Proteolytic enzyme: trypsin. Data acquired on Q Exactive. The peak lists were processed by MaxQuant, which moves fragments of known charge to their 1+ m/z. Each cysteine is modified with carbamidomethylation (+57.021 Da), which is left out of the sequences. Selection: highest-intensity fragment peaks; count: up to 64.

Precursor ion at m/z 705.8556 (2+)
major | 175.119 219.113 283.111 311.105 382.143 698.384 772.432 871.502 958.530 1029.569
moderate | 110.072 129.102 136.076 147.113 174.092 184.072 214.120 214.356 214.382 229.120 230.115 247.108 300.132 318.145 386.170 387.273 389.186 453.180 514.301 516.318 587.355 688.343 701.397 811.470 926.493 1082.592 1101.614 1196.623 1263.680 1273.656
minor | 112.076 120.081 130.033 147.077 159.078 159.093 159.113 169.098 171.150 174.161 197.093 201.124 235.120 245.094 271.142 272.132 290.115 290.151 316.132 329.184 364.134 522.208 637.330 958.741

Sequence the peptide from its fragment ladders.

The precursor is at m/z 705.8556, its charge is 2+, and its neutral mass is 1409.697 Da.

The y series is read from the C-terminus and starts from water plus a proton (19.018):
y1 175.119: +156.101 = R
y3 387.273: +212.154 = a gap (could be L/I + V, in either order)
y4 516.318: +129.045 = E
y5 587.355: +71.037 = A
y6 701.397: +114.042 = N
y7 772.432: +71.035 = A
y8 871.502: +99.070 = V
y9 958.530: +87.028 = S
y10 1029.569: +71.039 = A
y12 1263.680: +234.111 = a gap (could be A + Y, or F + S, or H + P, in either order)
Taking the last y ion from MH+ leaves 147.02 = M(+15.99)

Start at 1.007 (a proton) and follow the b series from the N-terminus:
b2 311.105: +310.098 = a gap (could be M(+15.99) + Y, in either order)
b3 382.143: +71.038 = A
b4 453.180: +71.037 = A

The complement of y 1263.680 lies 163.07 from b 311.105: Y

Sequence with mass gaps: M[Oxidation]YAASVANAE<gap 212.154>R.

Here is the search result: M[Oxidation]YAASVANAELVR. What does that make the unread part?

LV accounts for the 212.154 gap (calc. 212.152).
The peptide's calculated mass is 1409.697 Da.

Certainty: very high, 99%
What each peak is: 136.076 immonium Y, 159.078 int(AS), 175.119 y1, 230.115 int(AAS), 247.108 b2-CH4SO, 283.111 a2, 311.105 b2, 318.145 b3-CH4SO, 329.184 int(AASV), 364.134 b3-H2O, 382.143 b3, 386.170 int(ANAE), 387.273 y3, 453.180 b4, 516.318 y4, 522.208 b5-H2O, 587.355 y5, 701.397 y6, 772.432 y7, 871.502 y8, 958.530 y9, 1029.569 y10, 1082.592 y11-H2O, 1263.680 y12